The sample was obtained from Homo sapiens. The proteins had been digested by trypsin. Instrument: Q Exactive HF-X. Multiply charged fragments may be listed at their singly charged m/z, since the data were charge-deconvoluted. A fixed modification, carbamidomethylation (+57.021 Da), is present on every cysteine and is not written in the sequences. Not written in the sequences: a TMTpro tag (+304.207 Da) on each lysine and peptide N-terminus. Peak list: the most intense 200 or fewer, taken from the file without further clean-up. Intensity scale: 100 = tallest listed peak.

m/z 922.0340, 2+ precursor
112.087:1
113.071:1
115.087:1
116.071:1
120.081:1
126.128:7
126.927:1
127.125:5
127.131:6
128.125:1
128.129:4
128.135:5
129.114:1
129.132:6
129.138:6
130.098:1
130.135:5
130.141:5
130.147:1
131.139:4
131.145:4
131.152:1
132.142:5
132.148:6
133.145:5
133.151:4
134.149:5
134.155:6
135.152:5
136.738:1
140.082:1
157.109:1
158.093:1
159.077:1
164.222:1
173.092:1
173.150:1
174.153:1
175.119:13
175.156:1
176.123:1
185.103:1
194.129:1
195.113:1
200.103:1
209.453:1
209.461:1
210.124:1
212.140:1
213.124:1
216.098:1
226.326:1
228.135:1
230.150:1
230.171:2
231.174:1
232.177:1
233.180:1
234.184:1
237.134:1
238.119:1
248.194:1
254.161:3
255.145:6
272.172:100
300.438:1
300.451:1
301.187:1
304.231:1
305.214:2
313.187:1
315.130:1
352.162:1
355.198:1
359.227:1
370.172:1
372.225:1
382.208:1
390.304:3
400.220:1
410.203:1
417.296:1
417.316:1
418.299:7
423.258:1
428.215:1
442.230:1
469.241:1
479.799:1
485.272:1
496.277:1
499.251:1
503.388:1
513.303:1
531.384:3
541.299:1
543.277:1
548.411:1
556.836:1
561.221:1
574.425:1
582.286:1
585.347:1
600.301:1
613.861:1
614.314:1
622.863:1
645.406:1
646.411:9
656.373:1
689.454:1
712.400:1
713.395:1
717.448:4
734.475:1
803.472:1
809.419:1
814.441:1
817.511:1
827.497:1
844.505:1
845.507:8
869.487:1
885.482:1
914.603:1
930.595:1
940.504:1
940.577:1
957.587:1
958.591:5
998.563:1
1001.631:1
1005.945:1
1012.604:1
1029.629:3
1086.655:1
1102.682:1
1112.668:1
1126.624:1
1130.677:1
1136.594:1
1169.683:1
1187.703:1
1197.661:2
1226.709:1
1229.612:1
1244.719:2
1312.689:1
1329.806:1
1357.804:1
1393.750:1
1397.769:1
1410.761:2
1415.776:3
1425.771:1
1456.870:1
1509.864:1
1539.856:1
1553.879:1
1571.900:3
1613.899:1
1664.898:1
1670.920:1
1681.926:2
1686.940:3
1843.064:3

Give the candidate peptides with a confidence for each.
  LLDAQLATGGIVDPR (99%)

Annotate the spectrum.
ion	m/z
y1	175.12
y2	272.17
y6	656.37
y7	713.40
y8	814.44
y9	885.48
y10	998.56
y11	1126.62
y12	1197.66
y13	1312.69
y14	1425.77
b1	418.30
b2	531.38
b3	646.41
b4	717.45
b5	845.51
b6	958.59
b7	1029.63
b8	1130.68
b9	1187.70
b10	1244.72
b11	1357.80
b12	1456.87
b13	1571.90
y1-18	157.11
y1-17	158.09
y2-18	254.16
y2-17	255.15
y3-17	370.17
y4-17	469.24
b5-18	827.50
b6-18	940.58
b7-17	1012.60
b8-18	1112.67
b9-18	1169.68
b10-18	1226.71
b13-18	1553.88
a1	390.30
a2	503.39
a4	689.45
a5	817.51
a6	930.60
a7	1001.63
a8	1102.68
a11	1329.81
p	1843.06
internal TG	159.08
internal AT	173.09
internal AQ	200.10
internal TGG	216.10
internal GGI	228.14
internal AQL	313.19
internal DAQ	315.13
internal LDAQ	428.22
immonium R-17	112.09
immonium R	129.11
tag ion	305.21
tag reporter	126.13
tag reporter	127.13
tag reporter	127.13
tag reporter	128.13
tag reporter	128.13
tag reporter	128.14
tag reporter	129.13
tag reporter	129.14
tag reporter	130.14
tag reporter	130.14
tag reporter	130.15
tag reporter	131.14
tag reporter	131.15
tag reporter	132.14
tag reporter	132.15
tag reporter	133.15
tag reporter	133.15
tag reporter	134.15
tag reporter	134.16
tag reporter	135.15
y1 isotope	176.12

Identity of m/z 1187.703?
That's b9 at m/z 1187.703, in other words the first 9 residues (LLDAQLATG), charge 1+.

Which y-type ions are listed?
y1, y2, y6, y7, y8, y9, y10, y11, y12, y13 and y14.

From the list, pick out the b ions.
b1, b2, b3, b4, b5, b6, b7, b8, b9, b10, b11, b12 and b13.